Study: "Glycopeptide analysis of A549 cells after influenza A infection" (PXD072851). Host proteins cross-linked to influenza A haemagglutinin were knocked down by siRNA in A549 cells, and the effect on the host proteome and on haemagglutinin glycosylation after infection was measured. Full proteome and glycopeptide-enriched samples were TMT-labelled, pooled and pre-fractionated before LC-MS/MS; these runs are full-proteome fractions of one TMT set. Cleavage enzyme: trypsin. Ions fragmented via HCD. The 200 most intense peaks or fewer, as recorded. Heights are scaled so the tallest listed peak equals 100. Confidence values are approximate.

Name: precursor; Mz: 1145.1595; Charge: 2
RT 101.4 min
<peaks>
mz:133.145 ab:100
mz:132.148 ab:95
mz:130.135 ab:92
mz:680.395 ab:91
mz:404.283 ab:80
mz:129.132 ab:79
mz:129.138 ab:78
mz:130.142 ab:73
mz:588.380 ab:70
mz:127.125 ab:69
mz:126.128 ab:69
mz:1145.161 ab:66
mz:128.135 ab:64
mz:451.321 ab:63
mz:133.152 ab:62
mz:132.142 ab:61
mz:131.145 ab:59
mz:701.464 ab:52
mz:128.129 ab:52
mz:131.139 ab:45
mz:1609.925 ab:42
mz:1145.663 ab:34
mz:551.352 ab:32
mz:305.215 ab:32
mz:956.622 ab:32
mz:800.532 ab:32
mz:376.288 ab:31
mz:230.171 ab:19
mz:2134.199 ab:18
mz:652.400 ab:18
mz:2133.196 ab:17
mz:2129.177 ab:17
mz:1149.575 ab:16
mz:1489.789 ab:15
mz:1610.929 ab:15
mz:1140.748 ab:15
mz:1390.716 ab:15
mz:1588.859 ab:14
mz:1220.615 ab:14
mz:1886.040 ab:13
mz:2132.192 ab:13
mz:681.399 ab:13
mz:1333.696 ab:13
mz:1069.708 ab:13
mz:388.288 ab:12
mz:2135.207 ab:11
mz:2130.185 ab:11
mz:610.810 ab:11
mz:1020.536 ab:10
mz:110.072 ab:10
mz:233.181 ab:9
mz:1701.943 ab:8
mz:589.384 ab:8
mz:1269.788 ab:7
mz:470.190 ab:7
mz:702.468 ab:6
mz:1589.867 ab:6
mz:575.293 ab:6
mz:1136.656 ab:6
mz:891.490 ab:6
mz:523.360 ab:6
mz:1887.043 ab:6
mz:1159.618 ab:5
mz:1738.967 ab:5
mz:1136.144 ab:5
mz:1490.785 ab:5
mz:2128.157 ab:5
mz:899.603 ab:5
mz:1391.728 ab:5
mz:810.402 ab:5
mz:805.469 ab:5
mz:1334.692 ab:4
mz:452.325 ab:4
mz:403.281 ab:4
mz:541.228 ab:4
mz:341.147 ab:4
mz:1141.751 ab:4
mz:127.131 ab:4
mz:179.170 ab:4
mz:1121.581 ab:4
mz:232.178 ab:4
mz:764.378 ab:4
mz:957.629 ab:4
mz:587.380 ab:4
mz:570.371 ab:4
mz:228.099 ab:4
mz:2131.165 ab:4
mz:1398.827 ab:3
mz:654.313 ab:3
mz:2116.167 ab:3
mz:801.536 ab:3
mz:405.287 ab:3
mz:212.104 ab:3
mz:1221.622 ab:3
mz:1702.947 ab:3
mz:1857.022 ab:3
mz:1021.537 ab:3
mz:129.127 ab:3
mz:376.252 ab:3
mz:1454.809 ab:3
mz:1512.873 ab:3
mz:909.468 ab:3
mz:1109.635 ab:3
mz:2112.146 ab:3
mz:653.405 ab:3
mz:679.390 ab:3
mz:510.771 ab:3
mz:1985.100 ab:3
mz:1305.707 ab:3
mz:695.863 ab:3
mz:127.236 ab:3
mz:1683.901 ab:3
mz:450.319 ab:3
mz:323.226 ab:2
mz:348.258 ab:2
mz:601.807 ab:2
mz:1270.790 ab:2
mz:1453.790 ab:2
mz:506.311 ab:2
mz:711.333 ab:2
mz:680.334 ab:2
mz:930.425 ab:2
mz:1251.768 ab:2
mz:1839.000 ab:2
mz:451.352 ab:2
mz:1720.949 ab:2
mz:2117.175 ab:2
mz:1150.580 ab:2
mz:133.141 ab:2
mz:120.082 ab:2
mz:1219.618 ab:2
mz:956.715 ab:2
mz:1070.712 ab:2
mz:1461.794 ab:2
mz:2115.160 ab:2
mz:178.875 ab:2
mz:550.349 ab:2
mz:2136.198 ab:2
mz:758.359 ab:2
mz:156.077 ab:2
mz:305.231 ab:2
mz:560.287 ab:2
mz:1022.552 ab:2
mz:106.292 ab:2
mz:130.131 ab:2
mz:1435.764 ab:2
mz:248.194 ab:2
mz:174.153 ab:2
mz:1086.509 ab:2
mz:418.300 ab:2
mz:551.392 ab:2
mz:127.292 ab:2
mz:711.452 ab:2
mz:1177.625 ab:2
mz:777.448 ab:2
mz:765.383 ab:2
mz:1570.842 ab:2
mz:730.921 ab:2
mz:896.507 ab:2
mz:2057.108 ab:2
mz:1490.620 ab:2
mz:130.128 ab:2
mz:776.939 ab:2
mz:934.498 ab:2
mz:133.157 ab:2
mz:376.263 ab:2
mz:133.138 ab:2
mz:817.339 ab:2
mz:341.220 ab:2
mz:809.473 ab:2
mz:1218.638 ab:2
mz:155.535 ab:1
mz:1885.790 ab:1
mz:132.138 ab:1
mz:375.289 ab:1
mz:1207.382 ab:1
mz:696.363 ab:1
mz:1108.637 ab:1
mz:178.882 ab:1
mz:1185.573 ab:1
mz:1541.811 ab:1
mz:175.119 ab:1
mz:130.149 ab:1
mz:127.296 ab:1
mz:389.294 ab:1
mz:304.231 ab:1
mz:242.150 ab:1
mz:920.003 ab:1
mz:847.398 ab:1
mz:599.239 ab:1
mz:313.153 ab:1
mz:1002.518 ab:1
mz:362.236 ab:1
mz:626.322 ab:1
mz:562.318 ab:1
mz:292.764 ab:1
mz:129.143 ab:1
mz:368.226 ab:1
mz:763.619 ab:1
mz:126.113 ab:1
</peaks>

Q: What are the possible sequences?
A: (+304.21)-VFEPNEEALGVVLHK(+304.21) (prob. 99%)

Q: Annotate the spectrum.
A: 110.072 (immonium H), 120.082 (immonium F), 126.128 (tag reporter), 127.125 (tag reporter), 127.131 (tag reporter), 128.129 (tag reporter), 128.135 (tag reporter), 129.127 (tag reporter), 129.132 (tag reporter), 129.138 (tag reporter), 129.143 (tag reporter), 130.128 (tag reporter), 130.131 (tag reporter), 130.135 (tag reporter), 130.142 (tag reporter), 130.149 (tag reporter), 131.139 (tag reporter), 131.145 (tag reporter), 132.138 (tag reporter), 132.142 (tag reporter), 132.148 (tag reporter), 133.138 (tag reporter), 133.141 (tag reporter), 133.145 (tag reporter), 133.152 (tag reporter), 133.157 (tag reporter), 212.104 (internal-PN), 242.150 (internal-ALG), 305.215 (cleaved tag), 341.147 (internal-EPN), 341.220 (internal-ALGV), 376.288 (a1), 404.283 (b1), 405.287 (b1 13C), 451.321 (y1), 452.325 (y1 13C), 470.190 (internal-EPNE), 523.360 (a2), 541.228 (internal-PNEEA), 551.352 (b2), 570.371 (y2-H2O), 588.380 (y2), 589.384 (y2 13C), 652.400 (a3), 653.405 (a3 13C), 654.313 (internal-PNEEAL), 680.395 (b3), 681.399 (b3 13C), 701.464 (y3), 702.468 (y3 13C), 777.448 (b4), 800.532 (y4), 801.536 (y4 13C), 805.469 (y12++), 891.490 (b5), 899.603 (y5), 920.003 (b14++), 956.622 (y6), 957.629 (y6 13C), 1002.518 (b6-H2O), 1020.536 (b6), 1021.537 (b6 13C), 1069.708 (y7), 1070.712 (y7 13C), 1121.581 (a7), 1140.748 (y8), 1141.751 (y8 13C), 1145.161 (parent++), 1145.663 (parent++ 13C), 1149.575 (b7), 1150.580 (b7 13C), 1220.615 (b8), 1221.622 (b8 13C), 1251.768 (y9-H2O), 1269.788 (y9), 1270.790 (y9 13C), 1305.707 (a9), 1333.696 (b9), 1334.692 (b9 13C), 1390.716 (b10), 1391.728 (b10 13C), 1398.827 (y10), 1461.794 (a11), 1489.789 (b11), 1490.785 (b11 13C), 1512.873 (y11), 1570.842 (b12-H2O), 1588.859 (b12), 1589.867 (b12 13C), 1609.925 (y12), 1610.929 (y12 13C), 1701.943 (b13), 1702.947 (b13 13C), 1720.949 (y13-H2O), 1738.967 (y13), 1839.000 (b14), 1886.040 (y14), 1887.043 (y14 13C)